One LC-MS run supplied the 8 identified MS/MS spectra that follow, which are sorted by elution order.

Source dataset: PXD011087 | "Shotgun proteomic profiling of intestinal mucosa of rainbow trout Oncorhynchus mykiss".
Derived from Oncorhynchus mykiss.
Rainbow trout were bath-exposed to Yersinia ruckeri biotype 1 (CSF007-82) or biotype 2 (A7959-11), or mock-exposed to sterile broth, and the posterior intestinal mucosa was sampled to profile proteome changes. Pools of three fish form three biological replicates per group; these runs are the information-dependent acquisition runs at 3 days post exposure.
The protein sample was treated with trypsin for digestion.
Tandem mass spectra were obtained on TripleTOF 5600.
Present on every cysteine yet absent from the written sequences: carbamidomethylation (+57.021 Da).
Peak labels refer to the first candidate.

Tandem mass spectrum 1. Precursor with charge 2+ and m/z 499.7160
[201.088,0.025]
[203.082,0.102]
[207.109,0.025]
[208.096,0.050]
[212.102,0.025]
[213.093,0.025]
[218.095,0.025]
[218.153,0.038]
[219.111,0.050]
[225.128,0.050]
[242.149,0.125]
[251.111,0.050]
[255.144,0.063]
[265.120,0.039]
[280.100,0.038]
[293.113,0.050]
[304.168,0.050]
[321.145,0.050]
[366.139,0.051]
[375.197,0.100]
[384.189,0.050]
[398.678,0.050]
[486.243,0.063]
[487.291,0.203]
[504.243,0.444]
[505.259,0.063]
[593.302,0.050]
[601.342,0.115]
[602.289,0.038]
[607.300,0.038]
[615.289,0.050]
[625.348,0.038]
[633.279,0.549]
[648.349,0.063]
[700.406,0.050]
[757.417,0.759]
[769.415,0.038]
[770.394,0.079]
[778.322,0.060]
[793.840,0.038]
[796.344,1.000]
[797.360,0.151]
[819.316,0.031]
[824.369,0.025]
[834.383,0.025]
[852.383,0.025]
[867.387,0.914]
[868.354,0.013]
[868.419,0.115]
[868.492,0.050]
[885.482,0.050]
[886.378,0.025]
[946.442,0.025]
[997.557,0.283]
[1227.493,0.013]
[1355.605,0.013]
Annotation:
  375.197 y3
  504.243 y4
  633.279 y5
  796.344 y6
  398.678 y6^2+
  867.387 y7
  203.082 b2
  778.322 y6-18
  201.088 EA internal
  293.113 YE internal
Suggested sequence: MAYEEAER
Reliability: 99%
Other candidates: none

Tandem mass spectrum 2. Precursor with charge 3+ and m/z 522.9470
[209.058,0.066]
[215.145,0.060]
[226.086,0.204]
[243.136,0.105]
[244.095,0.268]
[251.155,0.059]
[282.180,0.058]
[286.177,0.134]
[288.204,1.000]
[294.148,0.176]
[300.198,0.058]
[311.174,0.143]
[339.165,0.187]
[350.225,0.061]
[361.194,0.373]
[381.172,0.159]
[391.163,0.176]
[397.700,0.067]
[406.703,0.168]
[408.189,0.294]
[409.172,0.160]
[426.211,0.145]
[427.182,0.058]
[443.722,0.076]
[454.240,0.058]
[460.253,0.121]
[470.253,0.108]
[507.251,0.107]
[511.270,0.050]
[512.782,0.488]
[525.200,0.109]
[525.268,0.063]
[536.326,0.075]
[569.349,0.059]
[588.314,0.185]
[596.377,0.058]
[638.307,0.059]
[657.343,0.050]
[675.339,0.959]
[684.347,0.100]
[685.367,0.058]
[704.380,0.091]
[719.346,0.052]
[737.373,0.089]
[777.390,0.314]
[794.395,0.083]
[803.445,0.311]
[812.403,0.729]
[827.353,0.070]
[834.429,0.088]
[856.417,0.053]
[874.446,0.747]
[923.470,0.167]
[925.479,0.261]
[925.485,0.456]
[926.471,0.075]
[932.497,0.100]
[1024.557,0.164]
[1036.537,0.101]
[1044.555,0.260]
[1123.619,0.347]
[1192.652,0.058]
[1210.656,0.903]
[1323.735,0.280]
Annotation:
  288.204 y2
  460.253 y4
  588.314 y5
  675.339 y6
  812.403 y7
  406.703 y7^2+
  925.485 y8
  1024.557 y9
  512.782 y9^2+
  1123.619 y10
  1210.656 y11
  1323.735 y12
  244.095 b2
  657.343 y6-18
  794.395 y7-18
  397.700 y7-18^2+
  454.240 y8-18^2+
  1192.652 y11-18
  226.086 b2-18
  339.165 b3-18
  427.182 b4-17
  525.268 b5-18
  286.177 SVV internal
Suggested sequence: ENLSVVLHSQGDLR
Reliability: 99%
Other candidates: none

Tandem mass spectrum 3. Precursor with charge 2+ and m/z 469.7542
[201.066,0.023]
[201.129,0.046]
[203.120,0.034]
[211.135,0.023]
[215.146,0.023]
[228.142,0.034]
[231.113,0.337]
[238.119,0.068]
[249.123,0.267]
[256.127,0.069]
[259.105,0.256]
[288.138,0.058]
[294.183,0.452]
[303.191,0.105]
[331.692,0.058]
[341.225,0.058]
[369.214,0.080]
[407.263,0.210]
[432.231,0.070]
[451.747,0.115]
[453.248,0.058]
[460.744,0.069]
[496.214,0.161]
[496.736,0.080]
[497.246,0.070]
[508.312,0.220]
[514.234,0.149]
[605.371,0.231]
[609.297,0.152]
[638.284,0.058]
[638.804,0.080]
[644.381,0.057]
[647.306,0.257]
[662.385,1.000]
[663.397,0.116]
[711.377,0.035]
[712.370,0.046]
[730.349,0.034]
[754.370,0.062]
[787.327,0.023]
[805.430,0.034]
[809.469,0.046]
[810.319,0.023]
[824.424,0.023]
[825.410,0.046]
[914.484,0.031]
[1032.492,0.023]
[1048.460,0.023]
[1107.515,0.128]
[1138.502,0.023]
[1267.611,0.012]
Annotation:
  294.183 y2
  407.263 y3
  508.312 y4
  605.371 y5
  303.191 y5^2+
  662.385 y6
  331.692 y6^2+
  809.469 y7
  644.381 y6-18
  259.105 b2-18
  514.234 b5-18
  249.123 a2
  460.744 prec-18^2+
  238.119 GPT-18 internal
  256.127 GPT internal
  369.214 GPTL internal
Suggested sequence: EFGPTLFK
Reliability: 99%
Other candidates: none

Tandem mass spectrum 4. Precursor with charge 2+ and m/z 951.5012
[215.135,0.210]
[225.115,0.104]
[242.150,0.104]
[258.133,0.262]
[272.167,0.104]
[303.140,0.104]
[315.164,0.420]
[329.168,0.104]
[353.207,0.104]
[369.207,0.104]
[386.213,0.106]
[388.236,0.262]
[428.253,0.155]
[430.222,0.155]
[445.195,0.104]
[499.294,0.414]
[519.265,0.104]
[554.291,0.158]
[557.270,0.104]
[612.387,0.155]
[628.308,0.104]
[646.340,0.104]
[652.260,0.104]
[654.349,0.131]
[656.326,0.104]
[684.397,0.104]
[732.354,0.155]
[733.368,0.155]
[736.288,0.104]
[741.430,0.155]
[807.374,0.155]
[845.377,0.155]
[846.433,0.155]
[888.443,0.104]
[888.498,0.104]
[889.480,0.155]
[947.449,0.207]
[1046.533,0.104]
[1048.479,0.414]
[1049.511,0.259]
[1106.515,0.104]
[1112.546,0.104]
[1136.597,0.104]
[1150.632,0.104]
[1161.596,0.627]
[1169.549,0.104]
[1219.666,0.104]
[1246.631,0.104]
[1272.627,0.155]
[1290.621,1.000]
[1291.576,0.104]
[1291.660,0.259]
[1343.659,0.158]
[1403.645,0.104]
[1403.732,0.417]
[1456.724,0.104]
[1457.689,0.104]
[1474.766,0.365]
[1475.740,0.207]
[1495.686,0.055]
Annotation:
  388.236 y4
  732.354 y7
  947.449 y9
  1161.596 y11
  1290.621 y12
  1403.732 y13
  1474.766 y14
  315.164 b3
  428.253 b4
  499.294 b5
  612.387 b6
  741.430 b7
  628.308 y6-17
  1272.627 y12-18
  1456.724 y14-18
  242.150 QL internal
Suggested sequence: SVQLAIEITTNSQEAAAR
Reliability: 90%
Other candidates: none

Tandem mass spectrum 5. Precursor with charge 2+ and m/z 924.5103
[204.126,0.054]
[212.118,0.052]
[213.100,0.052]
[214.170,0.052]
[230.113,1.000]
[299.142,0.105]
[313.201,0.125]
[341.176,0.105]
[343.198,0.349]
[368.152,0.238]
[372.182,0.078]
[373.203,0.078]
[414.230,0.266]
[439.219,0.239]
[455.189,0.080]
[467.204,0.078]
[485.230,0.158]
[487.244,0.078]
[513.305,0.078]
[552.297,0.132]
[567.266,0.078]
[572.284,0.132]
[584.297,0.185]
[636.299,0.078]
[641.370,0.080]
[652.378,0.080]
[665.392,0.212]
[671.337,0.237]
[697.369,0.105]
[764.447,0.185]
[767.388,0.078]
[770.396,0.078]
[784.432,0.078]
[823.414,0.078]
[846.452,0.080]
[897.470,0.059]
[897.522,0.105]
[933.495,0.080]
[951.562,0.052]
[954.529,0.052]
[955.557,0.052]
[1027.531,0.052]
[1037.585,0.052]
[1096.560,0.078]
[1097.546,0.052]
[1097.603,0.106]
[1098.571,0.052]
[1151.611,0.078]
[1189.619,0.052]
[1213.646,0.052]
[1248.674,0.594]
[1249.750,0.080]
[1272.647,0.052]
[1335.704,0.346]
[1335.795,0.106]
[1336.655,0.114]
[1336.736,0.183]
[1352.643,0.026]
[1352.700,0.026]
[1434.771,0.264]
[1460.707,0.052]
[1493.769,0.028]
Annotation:
  439.219 y3
  552.297 y4
  665.392 y5
  764.447 y6
  1037.585 y9
  1151.611 y10
  1248.674 y11
  1335.704 y12
  1434.771 y13
  230.113 b2
  343.198 b3
  414.230 b4
  513.305 b5
  697.369 b7
  373.203 SSVV internal
  485.230 PNSSV internal
  584.297 PNSSVV internal
Suggested sequence: TQIAVSPNSSVVIIYEK
Reliability: 99%
Other candidates: none

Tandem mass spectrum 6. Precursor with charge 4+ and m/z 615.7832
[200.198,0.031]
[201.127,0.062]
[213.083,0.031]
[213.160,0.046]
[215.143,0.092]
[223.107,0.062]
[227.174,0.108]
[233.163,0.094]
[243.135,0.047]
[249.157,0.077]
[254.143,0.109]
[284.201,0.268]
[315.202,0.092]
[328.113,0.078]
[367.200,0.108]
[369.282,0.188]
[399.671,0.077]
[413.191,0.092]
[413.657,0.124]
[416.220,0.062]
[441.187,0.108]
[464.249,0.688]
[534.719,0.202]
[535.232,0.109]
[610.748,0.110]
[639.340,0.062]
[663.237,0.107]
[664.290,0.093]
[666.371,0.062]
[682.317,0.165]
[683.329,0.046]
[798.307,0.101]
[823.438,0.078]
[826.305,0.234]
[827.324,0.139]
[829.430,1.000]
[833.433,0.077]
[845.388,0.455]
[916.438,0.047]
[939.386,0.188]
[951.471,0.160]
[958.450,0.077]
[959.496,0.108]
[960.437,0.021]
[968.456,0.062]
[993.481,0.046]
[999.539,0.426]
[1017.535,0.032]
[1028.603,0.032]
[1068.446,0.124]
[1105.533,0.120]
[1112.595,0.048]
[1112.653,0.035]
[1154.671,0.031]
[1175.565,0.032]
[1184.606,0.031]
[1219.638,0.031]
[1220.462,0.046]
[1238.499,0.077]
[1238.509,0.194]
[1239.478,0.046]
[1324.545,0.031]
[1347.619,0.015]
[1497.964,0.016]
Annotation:
  367.200 y3
  464.249 y4
  682.317 y6
  845.388 y7
  958.450 y8
  1105.533 y9
  663.237 b6
  826.305 b7
  413.657 b7^2+
  939.386 b8
  1068.446 b9
  534.719 b9^2+
  1238.509 b11-18
  798.307 a7
Suggested sequence: HSHEGDYLESTVFIYSMPGYK
Reliability: 90%
Other candidates: none

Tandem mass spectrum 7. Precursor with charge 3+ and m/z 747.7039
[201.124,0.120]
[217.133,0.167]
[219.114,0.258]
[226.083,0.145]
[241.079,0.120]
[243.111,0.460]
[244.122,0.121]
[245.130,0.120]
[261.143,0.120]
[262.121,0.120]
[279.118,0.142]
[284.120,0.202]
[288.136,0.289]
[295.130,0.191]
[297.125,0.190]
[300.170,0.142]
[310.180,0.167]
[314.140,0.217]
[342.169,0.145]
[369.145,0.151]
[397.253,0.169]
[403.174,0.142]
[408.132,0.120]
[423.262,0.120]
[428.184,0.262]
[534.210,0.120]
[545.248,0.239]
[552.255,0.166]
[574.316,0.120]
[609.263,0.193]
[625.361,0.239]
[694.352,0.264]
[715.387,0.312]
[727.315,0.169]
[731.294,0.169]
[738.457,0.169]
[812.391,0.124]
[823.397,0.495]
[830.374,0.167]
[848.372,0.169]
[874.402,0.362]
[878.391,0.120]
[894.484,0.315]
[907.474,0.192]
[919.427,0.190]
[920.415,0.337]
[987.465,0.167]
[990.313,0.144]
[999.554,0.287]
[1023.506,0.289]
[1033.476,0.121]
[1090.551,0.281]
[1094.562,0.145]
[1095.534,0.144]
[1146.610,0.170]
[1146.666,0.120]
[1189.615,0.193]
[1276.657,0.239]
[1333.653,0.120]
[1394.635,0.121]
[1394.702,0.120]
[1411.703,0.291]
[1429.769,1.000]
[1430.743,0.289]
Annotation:
  397.253 y3
  625.361 y5
  738.457 y6
  999.554 y8
  1146.610 y9
  1429.769 y12
  715.387 y12^2+
  907.474 y15^2+
  243.111 b2
  314.140 b3
  428.184 b4
  1411.703 y12-18
  226.083 b2-17
  297.125 b3-17
  609.263 b6-17
  284.120 PGE internal
Suggested sequence: NQANPTWPGEFNFLDIIHK
Reliability: 99%
Other candidates: none

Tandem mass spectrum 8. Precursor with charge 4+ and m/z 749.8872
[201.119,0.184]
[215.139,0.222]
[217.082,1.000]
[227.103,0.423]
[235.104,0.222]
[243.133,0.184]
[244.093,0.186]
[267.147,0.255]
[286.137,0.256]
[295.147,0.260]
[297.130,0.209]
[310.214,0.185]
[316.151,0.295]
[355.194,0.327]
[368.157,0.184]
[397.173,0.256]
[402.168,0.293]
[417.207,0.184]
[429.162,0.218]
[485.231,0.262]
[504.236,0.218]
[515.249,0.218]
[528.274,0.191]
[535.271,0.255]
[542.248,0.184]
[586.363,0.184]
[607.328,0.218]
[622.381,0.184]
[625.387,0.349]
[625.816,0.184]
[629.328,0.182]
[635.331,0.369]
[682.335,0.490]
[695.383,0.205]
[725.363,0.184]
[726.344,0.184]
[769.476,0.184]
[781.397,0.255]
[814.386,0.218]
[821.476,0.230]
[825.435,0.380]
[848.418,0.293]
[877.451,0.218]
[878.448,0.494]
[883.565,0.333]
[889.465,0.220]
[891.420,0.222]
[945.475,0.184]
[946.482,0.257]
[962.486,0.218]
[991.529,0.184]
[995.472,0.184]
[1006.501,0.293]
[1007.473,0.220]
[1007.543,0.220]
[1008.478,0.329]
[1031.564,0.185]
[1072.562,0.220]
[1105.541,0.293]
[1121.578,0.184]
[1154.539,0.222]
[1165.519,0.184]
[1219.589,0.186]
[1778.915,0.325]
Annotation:
  528.274 y4
  629.328 y5
  1006.501 y8
  1105.541 y9
  1219.589 y10
  217.082 b2
  316.151 b3
  889.465 b17^2+
  946.482 b18^2+
Suggested sequence: SEVLTILGAGHQALSHYNVFTETFSFK
Reliability: 90%
Other candidates: none